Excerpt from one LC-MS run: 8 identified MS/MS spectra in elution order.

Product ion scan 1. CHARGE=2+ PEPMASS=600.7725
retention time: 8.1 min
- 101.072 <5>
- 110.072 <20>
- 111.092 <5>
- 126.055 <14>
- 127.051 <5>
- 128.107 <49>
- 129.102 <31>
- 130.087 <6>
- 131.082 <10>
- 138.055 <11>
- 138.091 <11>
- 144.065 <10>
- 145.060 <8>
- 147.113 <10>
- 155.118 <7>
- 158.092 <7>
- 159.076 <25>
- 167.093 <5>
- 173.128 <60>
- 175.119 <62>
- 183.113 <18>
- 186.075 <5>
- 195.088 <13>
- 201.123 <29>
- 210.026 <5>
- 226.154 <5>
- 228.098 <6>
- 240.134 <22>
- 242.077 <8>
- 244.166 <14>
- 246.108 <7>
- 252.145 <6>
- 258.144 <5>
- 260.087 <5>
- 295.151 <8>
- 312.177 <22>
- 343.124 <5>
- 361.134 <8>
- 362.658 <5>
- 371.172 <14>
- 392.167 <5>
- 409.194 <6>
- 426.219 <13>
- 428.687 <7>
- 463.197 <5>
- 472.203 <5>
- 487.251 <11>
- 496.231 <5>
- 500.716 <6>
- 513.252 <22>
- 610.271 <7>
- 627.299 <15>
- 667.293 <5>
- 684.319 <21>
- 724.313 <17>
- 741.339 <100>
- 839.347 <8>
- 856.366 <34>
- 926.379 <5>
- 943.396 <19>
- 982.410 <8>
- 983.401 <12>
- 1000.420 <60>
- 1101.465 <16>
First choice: VTGSDGGNSNHR
Estimated confidence: secure, 99%
Modifications: none
Intensity explained: 76%
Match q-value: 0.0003
Annotation:
- y1, 175.119
- y2, 312.177
- y3, 426.219
- y4, 513.252
- y5, 627.299
- y6, 684.319
- y7, 741.339
- y7²⁺, 371.172
- y8, 856.366
- y8²⁺, 428.687
- y9, 943.396
- y9²⁺, 472.203
- y10, 1000.420
- y10²⁺, 500.716
- y11, 1101.465
- b2, 201.123
- b3, 258.144
- y1-NH3, 158.092
- y2-NH3, 295.151
- y3-NH3, 409.194
- y4-NH3, 496.231
- y5-NH3, 610.271
- y6-NH3, 667.293
- y7-NH3, 724.313
- y7-NH3²⁺, 362.658
- y8-NH3, 839.347
- y9-NH3, 926.379
- y9-H2O²⁺, 463.197
- y10-H2O, 982.410
- y10-NH3, 983.401
- b2-H2O, 183.113
- b3-H2O, 240.134
- a2, 173.128
- int(GS-H2O), 127.051
- int(TG-CO), 131.082
- int(GS), 145.060
- int(TG), 159.076
- int(TGS-H2O), 228.098
- int(GSD-H2O), 242.077
- int(TGS), 246.108
- int(GSD), 260.087
- int(TGSD), 361.134
- imm. H, 110.072

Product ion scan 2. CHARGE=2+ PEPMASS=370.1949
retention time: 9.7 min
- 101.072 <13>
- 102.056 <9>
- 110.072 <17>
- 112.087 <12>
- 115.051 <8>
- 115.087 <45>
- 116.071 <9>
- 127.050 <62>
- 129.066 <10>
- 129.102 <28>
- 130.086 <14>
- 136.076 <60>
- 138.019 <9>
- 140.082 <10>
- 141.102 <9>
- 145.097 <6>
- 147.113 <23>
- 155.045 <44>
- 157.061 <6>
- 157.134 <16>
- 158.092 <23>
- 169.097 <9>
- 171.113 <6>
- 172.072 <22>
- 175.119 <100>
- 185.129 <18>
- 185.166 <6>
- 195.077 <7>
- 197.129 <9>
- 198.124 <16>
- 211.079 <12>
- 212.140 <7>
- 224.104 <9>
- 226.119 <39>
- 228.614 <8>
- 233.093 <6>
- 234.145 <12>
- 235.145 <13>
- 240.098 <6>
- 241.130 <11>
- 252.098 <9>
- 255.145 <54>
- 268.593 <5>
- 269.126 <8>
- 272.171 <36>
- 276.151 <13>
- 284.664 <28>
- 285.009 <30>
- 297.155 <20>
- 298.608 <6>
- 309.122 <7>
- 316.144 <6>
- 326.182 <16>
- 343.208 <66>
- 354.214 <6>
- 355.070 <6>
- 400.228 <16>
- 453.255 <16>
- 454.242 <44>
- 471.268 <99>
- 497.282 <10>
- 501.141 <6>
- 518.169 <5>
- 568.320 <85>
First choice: GNPQAPR
Estimated confidence: secure, 98%
Modifications: none
Intensity explained: 59%
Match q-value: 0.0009
Annotation:
- y1, 175.119
- y2, 272.171
- y3, 343.208
- y4, 471.268
- y5, 568.320
- y5²⁺, 284.664
- b2, 172.072
- b3, 269.126
- y1-NH3, 158.092
- y2-NH3, 255.145
- y3-NH3, 326.182
- y4-H2O, 453.255
- y4-NH3, 454.242
- y5-NH3²⁺, 276.151
- b2-NH3, 155.045
- b3-NH3, 252.098
- a3, 241.130
- int(AP-CO), 141.102
- int(AP), 169.097
- int(PQ-CO), 198.124
- int(PQ), 226.119
- int(PQA), 297.155
- imm. Q, 101.072
- imm. R-NH3, 112.087

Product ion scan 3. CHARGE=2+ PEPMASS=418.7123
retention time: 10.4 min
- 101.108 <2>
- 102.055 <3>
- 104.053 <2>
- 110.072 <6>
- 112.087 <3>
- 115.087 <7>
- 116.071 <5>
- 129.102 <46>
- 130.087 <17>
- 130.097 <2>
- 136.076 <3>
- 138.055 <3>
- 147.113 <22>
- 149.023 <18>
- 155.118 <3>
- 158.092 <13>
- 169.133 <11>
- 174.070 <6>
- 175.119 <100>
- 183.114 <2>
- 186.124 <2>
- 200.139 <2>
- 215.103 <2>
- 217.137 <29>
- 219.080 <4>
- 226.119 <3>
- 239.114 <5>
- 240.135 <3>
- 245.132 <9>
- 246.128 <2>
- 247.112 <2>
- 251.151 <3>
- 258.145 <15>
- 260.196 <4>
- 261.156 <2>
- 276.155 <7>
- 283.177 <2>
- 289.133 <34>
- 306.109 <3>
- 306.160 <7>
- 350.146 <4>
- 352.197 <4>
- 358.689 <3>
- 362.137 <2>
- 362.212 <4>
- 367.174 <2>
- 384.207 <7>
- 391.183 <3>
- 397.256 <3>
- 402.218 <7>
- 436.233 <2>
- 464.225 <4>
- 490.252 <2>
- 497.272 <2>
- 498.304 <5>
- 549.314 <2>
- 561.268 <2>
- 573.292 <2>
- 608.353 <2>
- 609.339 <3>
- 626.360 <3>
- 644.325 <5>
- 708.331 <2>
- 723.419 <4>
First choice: KAM[Oxidation]VDEK
Estimated confidence: secure, 99%
Modifications: oxidation on M3
Intensity explained: 28%
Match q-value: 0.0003
Annotation:
- y1, 147.113
- y2, 276.155
- y3, 391.183
- y4, 490.252
- y6, 708.331
- b2, 200.139
- b5, 561.268
- y1-H2O, 129.102
- y1-NH3, 130.087
- y2-H2O, 258.145
- y5-CH4SO, 573.292
- y6-CH4SO, 644.325
- b2-NH3, 183.114
- b3-CH4SO, 283.177
- b5-CH4SO, 497.272
- a1, 101.108
- imm. E, 102.055
- imm. M, 104.053

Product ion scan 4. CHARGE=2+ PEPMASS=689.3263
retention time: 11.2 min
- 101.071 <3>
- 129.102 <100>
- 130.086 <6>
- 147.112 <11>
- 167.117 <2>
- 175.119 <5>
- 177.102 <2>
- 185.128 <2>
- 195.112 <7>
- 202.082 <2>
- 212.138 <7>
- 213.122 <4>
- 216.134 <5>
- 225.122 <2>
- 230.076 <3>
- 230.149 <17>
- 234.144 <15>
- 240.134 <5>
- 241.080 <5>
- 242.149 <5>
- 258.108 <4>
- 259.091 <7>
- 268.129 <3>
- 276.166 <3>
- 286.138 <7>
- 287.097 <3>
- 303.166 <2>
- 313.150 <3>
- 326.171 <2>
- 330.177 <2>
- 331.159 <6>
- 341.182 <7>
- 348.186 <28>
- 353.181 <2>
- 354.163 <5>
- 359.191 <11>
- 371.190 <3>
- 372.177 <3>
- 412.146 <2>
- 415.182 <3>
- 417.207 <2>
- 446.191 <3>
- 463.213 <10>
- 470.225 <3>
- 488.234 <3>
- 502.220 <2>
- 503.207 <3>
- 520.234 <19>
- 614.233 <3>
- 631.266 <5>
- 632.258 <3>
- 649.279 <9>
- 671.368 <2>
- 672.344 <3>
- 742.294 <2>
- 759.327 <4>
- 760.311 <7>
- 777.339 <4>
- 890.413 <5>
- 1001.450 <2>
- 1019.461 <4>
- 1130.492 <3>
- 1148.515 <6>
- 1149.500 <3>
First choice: TKEELQEGDNSK
Estimated confidence: secure, 99%
Modifications: none
Intensity explained: 82%
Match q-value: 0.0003
Annotation:
- y1, 147.112
- y2, 234.144
- y3, 348.186
- y4, 463.213
- y5, 520.234
- y6, 649.279
- y7, 777.339
- y8, 890.413
- y9, 1019.461
- b2, 230.149
- b3, 359.191
- b4, 488.234
- y1-H2O, 129.102
- y1-NH3, 130.086
- y2-H2O, 216.134
- y3-H2O, 330.177
- y3-NH3, 331.159
- y4-NH3, 446.191
- y5-H2O, 502.220
- y5-NH3, 503.207
- y6-H2O, 631.266
- y7-H2O, 759.327
- y7-NH3, 760.311
- y9-H2O, 1001.450
- y10-H2O, 1130.492
- b2-H2O, 212.138
- b2-NH3, 213.122
- b3-H2O, 341.182
- b4-H2O, 470.225
- int(NS), 202.082
- int(DN), 230.076
- int(EE-H2O), 241.080
- int(LQ), 242.149
- int(QE), 258.108
- int(EE), 259.091
- int(GDN), 287.097
- int(ELQ-H2O), 353.181
- int(EEL-H2O), 354.163
- int(ELQ), 371.190
- int(EEL), 372.177
- imm. Q, 101.071

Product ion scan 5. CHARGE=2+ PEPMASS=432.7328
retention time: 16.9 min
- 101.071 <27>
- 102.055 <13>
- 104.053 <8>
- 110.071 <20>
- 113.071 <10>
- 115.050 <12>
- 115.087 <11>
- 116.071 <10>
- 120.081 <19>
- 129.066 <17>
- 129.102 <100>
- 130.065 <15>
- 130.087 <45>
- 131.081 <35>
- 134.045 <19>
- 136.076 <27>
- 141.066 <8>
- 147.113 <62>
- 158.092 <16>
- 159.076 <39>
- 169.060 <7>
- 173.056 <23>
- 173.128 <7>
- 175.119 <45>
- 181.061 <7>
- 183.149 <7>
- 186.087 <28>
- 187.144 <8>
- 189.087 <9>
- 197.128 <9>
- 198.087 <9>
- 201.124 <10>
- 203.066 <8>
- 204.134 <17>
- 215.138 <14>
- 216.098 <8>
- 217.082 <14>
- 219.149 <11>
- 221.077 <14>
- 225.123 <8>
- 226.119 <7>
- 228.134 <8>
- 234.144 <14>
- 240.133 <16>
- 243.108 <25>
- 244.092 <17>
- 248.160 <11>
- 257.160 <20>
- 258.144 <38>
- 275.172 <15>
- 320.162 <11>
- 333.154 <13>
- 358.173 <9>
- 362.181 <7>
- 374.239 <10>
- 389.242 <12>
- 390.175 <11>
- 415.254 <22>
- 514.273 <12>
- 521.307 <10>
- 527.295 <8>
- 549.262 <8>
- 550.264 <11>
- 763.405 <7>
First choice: TGGQFVQK
Estimated confidence: secure, 99%
Modifications: none
Intensity explained: 46%
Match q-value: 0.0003
Annotation:
- y1, 147.113
- y2, 275.172
- y3, 374.239
- y4, 521.307
- y7, 763.405
- b2, 159.076
- b3, 216.098
- y1-H2O, 129.102
- y1-NH3, 130.087
- y2-H2O, 257.160
- y2-NH3, 258.144
- b2-H2O, 141.066
- b3-H2O, 198.087
- a2, 131.081
- int(GGQ), 243.108
- int(GQF), 333.154
- int(GGQF), 390.175
- imm. Q, 101.071
- imm. F, 120.081

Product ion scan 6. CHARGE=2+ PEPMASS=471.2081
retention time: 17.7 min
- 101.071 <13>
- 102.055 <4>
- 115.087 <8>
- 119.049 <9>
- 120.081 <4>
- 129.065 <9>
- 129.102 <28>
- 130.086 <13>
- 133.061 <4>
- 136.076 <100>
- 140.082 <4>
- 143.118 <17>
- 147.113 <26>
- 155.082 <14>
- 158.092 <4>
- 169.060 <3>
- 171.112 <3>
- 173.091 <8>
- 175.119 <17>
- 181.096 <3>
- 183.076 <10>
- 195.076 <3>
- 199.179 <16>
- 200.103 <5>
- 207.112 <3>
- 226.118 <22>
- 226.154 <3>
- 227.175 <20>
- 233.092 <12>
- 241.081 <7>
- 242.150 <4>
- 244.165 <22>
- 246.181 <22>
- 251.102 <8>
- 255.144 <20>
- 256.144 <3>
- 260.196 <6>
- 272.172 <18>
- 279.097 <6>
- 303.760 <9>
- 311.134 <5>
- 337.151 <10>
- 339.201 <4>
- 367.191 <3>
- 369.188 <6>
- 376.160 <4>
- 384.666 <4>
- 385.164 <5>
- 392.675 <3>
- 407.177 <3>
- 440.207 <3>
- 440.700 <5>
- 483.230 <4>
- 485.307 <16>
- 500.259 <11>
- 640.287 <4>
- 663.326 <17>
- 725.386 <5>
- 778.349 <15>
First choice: YDYNNPR
Estimated confidence: secure, 99%
Modifications: none
Intensity explained: 36%
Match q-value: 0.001
Annotation:
- y1, 175.119
- y2, 272.172
- y4, 500.259
- y5, 663.326
- y6, 778.349
- b2, 279.097
- y1-NH3, 158.092
- y2-NH3, 255.144
- y3-NH3, 369.188
- y4-NH3, 483.230
- a2, 251.102
- imm. Y, 136.076

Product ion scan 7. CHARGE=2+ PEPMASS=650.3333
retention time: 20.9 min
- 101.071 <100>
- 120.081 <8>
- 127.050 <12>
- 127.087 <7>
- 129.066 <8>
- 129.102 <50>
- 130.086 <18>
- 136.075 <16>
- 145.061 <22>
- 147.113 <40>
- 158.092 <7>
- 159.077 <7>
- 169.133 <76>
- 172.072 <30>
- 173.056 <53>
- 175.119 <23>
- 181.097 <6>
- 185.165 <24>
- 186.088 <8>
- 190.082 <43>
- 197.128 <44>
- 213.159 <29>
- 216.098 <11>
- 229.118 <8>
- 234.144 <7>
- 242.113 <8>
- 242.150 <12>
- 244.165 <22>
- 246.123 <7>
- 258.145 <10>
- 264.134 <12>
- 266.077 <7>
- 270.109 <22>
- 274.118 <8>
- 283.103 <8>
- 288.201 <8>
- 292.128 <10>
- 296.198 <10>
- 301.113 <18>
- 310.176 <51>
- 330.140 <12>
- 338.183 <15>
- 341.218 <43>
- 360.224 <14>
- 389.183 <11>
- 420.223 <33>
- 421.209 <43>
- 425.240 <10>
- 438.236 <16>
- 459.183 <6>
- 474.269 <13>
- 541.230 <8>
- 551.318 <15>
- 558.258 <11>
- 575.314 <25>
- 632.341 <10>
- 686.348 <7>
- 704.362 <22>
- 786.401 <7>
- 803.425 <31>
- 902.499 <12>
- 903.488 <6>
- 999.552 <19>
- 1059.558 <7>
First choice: DGQPVVETNNVK
Estimated confidence: secure, 99%
Modifications: none
Intensity explained: 39%
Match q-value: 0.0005
Annotation:
- y1, 147.113
- y3, 360.224
- y4, 474.269
- y5, 575.314
- y6, 704.362
- y7, 803.425
- y8, 902.499
- y9, 999.552
- b2, 173.056
- b3, 301.113
- y1-H2O, 129.102
- y1-NH3, 130.086
- y6-H2O, 686.348
- y7-NH3, 786.401
- b3-H2O, 283.103
- a2, 145.061
- int(PVV), 296.198
- int(TNN), 330.140
- int(PVVE), 425.240
- int(ETNN), 459.183
- imm. Q, 101.071

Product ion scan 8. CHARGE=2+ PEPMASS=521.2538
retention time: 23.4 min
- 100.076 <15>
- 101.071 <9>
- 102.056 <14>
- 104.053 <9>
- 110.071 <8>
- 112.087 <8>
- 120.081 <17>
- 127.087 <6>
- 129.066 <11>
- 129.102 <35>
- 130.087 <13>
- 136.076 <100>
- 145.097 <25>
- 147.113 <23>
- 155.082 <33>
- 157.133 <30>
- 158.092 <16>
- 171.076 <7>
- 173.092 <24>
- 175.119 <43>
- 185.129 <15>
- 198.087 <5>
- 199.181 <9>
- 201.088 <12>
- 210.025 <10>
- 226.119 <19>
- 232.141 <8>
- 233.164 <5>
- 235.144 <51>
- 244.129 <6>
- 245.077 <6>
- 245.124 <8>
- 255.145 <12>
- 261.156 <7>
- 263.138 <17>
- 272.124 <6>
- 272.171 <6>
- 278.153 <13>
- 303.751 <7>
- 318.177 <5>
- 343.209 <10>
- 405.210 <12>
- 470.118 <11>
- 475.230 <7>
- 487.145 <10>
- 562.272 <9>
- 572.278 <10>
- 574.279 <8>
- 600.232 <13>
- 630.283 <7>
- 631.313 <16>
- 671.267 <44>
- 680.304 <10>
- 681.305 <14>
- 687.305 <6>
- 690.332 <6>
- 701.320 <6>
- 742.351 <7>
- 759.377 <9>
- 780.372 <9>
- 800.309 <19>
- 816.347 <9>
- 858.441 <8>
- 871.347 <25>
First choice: VYVSGMSGNK
Estimated confidence: secure, 99%
Modifications: none
Intensity explained: 30%
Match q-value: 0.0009
Annotation:
- y1, 147.113
- y2, 261.156
- y3, 318.177
- y4, 405.210
- y7, 680.304
- b2, 263.138
- y1-H2O, 129.102
- y1-NH3, 130.087
- y2-NH3, 244.129
- a2, 235.144
- imm. M, 104.053
- imm. Y, 136.076

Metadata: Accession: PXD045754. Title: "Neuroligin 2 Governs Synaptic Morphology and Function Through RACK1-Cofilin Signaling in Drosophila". Source species: Drosophila melanogaster. Pull-down of protein complexes from Drosophila adult head lysates with GFP-Trap agarose or GST antibody plus Protein A/G agarose; trypsin digestion; LC-MS/MS on Q Exactive; searched against UniProt Drosophila proteins. Experimental condition: extract: affinity pull-down. enzyme=trypsin. Spectra from Q Exactive, fragmentation method HCD.